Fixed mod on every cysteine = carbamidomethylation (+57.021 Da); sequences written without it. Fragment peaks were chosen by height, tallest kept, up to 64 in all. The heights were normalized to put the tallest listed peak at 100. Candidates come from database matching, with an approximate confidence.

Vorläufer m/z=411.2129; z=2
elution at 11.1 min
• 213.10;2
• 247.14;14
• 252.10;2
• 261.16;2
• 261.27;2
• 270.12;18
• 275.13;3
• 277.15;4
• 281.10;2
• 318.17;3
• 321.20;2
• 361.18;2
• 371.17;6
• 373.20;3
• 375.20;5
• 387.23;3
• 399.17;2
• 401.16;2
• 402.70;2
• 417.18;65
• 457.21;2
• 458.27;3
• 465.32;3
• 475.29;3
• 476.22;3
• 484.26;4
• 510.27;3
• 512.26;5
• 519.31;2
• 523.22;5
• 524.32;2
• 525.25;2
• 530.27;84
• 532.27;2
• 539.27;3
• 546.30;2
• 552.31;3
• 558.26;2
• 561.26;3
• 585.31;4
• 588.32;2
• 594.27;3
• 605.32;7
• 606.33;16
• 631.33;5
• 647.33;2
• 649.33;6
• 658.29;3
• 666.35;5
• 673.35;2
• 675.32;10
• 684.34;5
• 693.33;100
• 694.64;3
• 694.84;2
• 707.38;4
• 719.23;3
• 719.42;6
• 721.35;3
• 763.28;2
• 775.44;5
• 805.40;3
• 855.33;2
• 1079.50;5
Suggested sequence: KYIFGGH
Match probability: 0.99
Mods: none
Elemental formula: C40H56N10O9
Precursor mass error: -14.5 ppm
Intensity explained: 63%
Cleavages seen: 6 of 6
Organism: Periconia digitata
Precursor neutral mass: 820.411 Da
Residues the ladder does not order: none
Fragment assignments: 213.10: y2+, 252.10: y3-H2O+, 261.16: internal IF, 270.12: y3+, 275.13: b2-NH3+, 277.15: internal YI, 375.20: internal IFGG, 387.23: b3-H2O+, 399.17: y4-H2O+, 402.70: precursor-NH3++, 417.18: y4+, 524.32: a4+, 530.27: y5+, 552.31: b4+, 649.33: b6-NH3+, 666.35: b6+, 693.33: y6+

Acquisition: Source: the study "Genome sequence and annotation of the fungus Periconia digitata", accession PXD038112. Source organism: Periconia digitata. The sample: strain: Y3 (CNCM I-4278); material: mycelium. The digestion used trypsin. MS used: timsTOF Pro.